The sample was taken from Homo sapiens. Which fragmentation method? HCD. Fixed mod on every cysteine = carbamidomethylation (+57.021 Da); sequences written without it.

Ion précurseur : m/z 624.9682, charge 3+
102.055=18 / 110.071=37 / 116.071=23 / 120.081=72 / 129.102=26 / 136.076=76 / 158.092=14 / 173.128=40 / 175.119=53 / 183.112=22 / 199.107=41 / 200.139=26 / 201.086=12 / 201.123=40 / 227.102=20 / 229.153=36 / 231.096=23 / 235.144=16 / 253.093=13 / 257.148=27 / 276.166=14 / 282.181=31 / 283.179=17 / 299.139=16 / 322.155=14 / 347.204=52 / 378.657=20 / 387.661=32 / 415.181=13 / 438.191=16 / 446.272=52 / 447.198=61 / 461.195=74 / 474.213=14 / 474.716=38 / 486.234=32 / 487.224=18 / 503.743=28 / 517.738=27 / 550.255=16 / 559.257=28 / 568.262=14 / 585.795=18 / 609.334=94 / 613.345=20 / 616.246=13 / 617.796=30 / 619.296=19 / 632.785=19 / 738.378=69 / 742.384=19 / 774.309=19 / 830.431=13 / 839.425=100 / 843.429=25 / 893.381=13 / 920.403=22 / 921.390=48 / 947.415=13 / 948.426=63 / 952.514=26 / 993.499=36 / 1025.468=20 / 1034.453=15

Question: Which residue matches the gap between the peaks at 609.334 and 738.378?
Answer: Observed 129.044, residue mass 129.043, matched to glutamate (E).

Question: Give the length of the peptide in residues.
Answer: Its length is 16 residues.

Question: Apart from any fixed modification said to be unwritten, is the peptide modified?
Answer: No modification to report.

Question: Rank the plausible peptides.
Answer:
1. PEHDHTGFLTEYVATR (confidence 99%)

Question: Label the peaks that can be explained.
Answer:
839.425 y7
609.334 y5
136.076 imm. Y
461.195 b8^2+
120.081 imm. F
738.378 y6
175.119 y1
347.204 y3
446.272 y4
921.390 b8
199.107 a2
110.071 imm. H
387.661 b7^2+
559.257 b10-18^2+
517.738 b9^2+
952.514 y8
231.096 int TE
227.102 b2
378.657 b7-18^2+
632.785 b11^2+
774.309 b7
619.296 parent-17^3+
102.055 imm. E
276.166 y2
158.092 y1-17
568.262 b10^2+
253.093 int HD
616.246 b5

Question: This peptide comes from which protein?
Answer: Mitogen-activated protein kinase 3 (MAPK3, P27361), residues 193 to 208.

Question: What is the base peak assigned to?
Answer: What appears at m/z 839.425 is y7, namely the last 7 residues (TEYVATR), charge 1+.

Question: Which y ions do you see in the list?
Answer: y1, y2, y3, y4, y5, y6, y7 and y8.

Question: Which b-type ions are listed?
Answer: b2, b5, b7, b8, b9, b10 and b11.